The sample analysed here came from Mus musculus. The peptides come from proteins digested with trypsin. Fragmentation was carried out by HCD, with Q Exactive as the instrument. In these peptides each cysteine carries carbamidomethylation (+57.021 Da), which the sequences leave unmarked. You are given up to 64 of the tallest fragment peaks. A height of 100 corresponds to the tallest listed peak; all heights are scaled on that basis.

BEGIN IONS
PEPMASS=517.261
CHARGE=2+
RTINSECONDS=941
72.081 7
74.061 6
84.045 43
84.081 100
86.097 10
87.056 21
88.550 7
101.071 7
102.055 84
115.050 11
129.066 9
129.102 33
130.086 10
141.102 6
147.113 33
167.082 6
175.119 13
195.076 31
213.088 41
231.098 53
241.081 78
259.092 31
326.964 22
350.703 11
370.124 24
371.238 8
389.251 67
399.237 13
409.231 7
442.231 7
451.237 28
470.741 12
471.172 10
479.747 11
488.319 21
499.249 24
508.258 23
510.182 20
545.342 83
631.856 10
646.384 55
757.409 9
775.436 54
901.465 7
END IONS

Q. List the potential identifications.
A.
1) EEETGVK(gg)K (99%)

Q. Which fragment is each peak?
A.
72.081: V immonium
74.061: T immonium
84.045: E-H2O immonium
84.081: K-NH3 immonium
102.055: a1
129.102: y1-H2O
130.086: y1-NH3
147.113: y1
231.098: a2
241.081: b2-H2O
259.092: b2
370.124: b3-H2O
371.238: y2-H2O
389.251: y2
399.237: internal GVK(gg)
471.172: b4-H2O
488.319: y3
508.258: precursor-H2O 2+
545.342: y4
646.384: y5
775.436: y6

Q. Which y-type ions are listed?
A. y1, y2, y3, y4, y5 and y6.

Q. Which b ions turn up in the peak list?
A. b2.

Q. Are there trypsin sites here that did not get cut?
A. No missed sites.

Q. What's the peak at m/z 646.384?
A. Ion y5 is the peak at m/z 646.384: the last 5 residues (TGVKK), charge 1+.